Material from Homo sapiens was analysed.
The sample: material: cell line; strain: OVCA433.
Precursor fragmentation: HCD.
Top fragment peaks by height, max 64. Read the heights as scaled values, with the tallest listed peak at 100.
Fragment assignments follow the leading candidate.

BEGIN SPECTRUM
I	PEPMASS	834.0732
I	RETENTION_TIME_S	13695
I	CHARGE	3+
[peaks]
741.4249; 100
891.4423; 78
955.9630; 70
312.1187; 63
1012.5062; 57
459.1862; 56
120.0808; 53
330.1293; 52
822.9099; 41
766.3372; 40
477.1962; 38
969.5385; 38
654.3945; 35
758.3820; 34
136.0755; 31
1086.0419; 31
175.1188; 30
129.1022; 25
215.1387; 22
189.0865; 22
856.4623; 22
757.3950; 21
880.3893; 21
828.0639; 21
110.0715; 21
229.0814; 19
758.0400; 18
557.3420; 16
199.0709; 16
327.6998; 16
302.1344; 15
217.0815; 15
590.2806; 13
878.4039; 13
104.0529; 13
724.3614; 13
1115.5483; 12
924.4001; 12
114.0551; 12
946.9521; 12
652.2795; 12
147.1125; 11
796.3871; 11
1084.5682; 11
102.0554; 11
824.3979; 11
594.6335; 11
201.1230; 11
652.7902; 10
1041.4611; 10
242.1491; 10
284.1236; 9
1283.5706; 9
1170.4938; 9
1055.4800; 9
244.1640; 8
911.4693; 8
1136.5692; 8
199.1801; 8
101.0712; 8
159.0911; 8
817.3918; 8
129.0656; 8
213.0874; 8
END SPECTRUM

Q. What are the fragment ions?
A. [(175.1188, "y(1) +R"), (557.3420, "y(5)"), (654.3945, "y(6) +P"), (327.6998, "y(6)++"), (741.4249, "y(7) +S"), (856.4623, "y(8) +D"), (969.5385, "y(9) +I"), (1084.5682, "y(10) +D"), (757.3950, "y(13)++ +C[+57.0215]RL"), (822.9099, "y(14)++ +M"), (891.4423, "y(15)++ +H"), (955.9630, "y(16)++ +E"), (1012.5062, "y(17)++ +L"), (1086.0419, "y(18)++ +F"), (724.3614, "y(18)+++"), (1136.5692, "y(19)++ +T"), (758.0400, "y(19)+++"), (796.3871, "y(20)+++ +D"), (114.0551, "b(1) +[+42.0106]-A"), (229.0814, "b(2) +D"), (330.1293, "b(3) +T"), (477.1962, "b(4) +F"), (590.2806, "b(5) +L"), (652.2795, "b(10)++"), (766.3372, "b(12)++ +LD"), (880.3893, "b(14)++ +ID"), (946.9521, "y(16)-H2O++"), (312.1187, "b(3)-H2O"), (459.1862, "b(4)-H2O"), (302.1344, "a(3)"), (828.0639, "precursor-H2O+++"), (189.0865, "DT-CO internal"), (199.0709, "DT-H2O internal"), (215.1387, "IT internal"), (217.0815, "DT internal"), (102.0554, "imm E"), (104.0529, "imm M"), (110.0715, "imm H"), (120.0808, "imm F")]

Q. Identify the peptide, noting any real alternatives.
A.
1. [+42.0106]-ADTFLEHMC[+57.0215]RLDIDSPPITAR, probability 0.99